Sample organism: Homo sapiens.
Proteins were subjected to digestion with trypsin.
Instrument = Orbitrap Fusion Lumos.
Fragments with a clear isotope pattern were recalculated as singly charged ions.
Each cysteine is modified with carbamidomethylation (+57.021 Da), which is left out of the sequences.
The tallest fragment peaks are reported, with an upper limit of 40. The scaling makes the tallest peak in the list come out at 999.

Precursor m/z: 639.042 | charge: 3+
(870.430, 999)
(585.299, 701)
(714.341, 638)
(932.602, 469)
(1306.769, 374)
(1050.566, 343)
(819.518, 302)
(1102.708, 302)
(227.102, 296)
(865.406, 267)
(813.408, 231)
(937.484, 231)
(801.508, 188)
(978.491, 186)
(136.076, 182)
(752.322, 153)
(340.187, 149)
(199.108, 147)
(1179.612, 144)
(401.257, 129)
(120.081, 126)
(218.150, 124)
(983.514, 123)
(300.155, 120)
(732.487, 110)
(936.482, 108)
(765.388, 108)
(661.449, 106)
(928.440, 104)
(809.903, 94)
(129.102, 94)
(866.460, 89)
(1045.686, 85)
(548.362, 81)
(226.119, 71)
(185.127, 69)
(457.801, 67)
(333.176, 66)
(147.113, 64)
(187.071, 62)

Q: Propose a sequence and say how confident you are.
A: K(+8)GGILAIASLIGVEGGNATR(+10)
P(correct): 0.99

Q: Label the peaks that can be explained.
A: 185.13 is y1 | 585.30 is y6 | 714.34 is y7 | 813.41 is y8 | 870.43 is y9 | 983.51 is y10 | 548.36 is b6 | 661.45 is b7 | 732.49 is b8 | 819.52 is b9 | 932.60 is b10 | 1045.69 is b11 | 1102.71 is b12 | 340.19 is y3-NH3 | 801.51 is b9-H2O | 401.26 is b9-H2O++ | 457.80 is b10-H2O++ | 187.07 is int EG

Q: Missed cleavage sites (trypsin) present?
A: It has none.

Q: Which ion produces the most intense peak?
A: Identity of m/z 870.430: y9 - the last 9 residues (GVEGGNATR), charge 1+.

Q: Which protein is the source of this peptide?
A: Serine/threonine-protein kinase mTOR (MTOR, P42345), residues 84 to 103.

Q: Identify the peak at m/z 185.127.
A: The peak at m/z 185.127 is assigned to y1, which represents the last residue (R), charge 1+.